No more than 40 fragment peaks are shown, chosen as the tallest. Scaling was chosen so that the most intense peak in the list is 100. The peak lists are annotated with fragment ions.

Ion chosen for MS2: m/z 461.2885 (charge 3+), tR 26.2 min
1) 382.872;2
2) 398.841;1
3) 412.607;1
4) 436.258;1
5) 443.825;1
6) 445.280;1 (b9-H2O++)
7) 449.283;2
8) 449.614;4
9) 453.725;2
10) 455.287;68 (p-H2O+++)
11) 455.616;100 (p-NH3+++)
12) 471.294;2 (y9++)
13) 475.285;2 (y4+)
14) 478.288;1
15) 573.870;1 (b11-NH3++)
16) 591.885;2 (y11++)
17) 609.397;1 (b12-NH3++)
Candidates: {"QAKLPGIAKKKAE": "90%"}
Theoretical neutral mass: 1380.8453 Da
Precursor error: -1.2 ppm
Matched intensity: 92%
Bonds covered: 3 of 12
Protein match: Reticulon-3 (RTN3, O95197)
Protein positions: 1020-1032
Organism: Homo sapiens
Precursor neutral mass: 1380.844 Da

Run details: The sample under study is from Homo sapiens. Digestion: none; peptides measured without protease treatment. Which fragmentation method? CID.